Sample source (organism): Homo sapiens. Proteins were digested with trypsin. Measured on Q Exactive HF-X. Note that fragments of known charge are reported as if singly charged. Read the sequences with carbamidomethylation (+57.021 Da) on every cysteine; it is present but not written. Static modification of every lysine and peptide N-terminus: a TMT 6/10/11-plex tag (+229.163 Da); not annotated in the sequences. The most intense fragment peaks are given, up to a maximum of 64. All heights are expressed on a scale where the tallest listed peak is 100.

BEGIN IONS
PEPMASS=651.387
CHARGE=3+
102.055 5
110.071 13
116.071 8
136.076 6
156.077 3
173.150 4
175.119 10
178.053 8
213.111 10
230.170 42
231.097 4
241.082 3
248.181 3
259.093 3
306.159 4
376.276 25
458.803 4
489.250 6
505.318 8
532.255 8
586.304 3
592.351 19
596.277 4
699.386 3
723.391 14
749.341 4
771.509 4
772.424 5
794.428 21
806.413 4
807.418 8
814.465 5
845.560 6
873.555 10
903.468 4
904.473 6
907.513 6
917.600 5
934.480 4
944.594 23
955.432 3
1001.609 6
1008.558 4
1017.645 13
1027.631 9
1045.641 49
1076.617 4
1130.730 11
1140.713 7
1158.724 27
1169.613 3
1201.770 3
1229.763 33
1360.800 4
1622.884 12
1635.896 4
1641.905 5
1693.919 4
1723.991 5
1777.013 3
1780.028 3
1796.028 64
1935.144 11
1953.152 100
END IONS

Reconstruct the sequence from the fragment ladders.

Precursor m/z 651.387, charge 3+, neutral mass 1951.139 Da.

y series, read from the C-terminus, starting from water plus a proton (19.018):
y1 376.276: +357.258 = K(+229.16)
y2 505.318: +129.042 = E
y3 592.351: +87.033 = S
y4 723.391: +131.040 = M
y5 794.428: +71.037 = A
y6 907.513: +113.085 = L/I
y7 1008.558: +101.045 = T
Delta mass, final y ion to intact peptide (MH+): 943.59 = a gap (residues unknown)

b series (read from the N-terminus; start 1.007, a proton):
b? 873.555: +872.548 = a gap (residues unknown)
b? 944.594: +71.039 = A
b? 1045.641: +101.047 = T
b? 1158.724: +113.083 = L/I
b? 1229.763: +71.039 = A
b? 1360.800: +131.037 = M
Whole peptide (MH+, less water) minus the last b ion: 573.34 = a gap (residues unknown)

So far the sequence reads [gap 872.548]ATLAMSEK, with masses in place of the unread parts. I and L are not distinguished.

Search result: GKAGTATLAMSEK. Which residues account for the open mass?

872.548: [+229.1629]-GK[+229.1629]AGT, 872.549 by calculation
Total: 1951.138 Da calculated, 1951.139 Da from the precursor.

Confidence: high
Fragment ions: 102.055 immonium E | 230.170 intact tag | 376.276 y1+ | 505.318 y2+ | 592.351 y3+ | 723.391 y4+ | 794.428 y5+ | 845.560 a5+ | 873.555 b5+ | 907.513 y6+ | 944.594 b6+ | 1008.558 y7+ | 1017.645 a7+ | 1027.631 b7-H2O+ | 1045.641 b7+ | 1130.730 a8+ | 1140.713 b8-H2O+ | 1158.724 b8+ | 1201.770 a9+ | 1229.763 b9+ | 1360.800 b10+